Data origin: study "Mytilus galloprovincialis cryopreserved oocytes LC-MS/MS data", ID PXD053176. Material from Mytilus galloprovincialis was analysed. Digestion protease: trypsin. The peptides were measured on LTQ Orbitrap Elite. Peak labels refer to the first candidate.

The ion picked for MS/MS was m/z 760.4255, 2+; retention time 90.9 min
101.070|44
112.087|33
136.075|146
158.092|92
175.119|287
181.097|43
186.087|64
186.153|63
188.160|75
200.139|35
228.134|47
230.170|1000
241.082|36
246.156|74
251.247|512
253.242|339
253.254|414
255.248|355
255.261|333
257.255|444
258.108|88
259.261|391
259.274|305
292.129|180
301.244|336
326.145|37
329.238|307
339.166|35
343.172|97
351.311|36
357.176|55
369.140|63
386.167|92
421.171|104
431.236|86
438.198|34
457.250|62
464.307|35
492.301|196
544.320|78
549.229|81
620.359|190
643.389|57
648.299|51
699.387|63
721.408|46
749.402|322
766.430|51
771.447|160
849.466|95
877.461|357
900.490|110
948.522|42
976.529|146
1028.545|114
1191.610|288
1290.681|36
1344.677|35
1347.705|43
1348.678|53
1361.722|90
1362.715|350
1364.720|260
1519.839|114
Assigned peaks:
- 101.07: imm. Q
- 112.09: imm. R-NH3
- 136.08: imm. Y
- 158.09: y1-NH3
- 175.12: y1
- 230.17: whole tag
- 246.16: y2
- 301.24: a1
- 329.24: b1
- 339.17: internal EQV-H2O
- 343.17: y3-NH3
- 357.18: internal EQV
- 386.17: internal QEQ
- 421.17: internal YQE
- 431.24: y4
- 464.31: a2
- 492.30: b2
- 544.32: y5
- 549.23: internal YQEQ
- 620.36: b3
- 643.39: y6
- 721.41: a4
- 749.40: b4
- 771.45: y7
- 849.47: a5
- 877.46: b5
- 900.49: y8
- 976.53: b6
- 1028.55: y9
- 1191.61: y10
- 1519.84: precursor
Call: [+229.1629]-VYQEQVIANAR
Assignment confidence: high
Other candidates: -
Formula: C64[13C]4H111N18[15N]O20
Error: +0.5 ppm
Explained intensity: 51%
Source protein: Glycine hydroxymethyltransferase (MGAL_10B065489, A0A8B6D9L9)
Position in protein: 97-107
Residues whose order the peaks leave open: A8-N9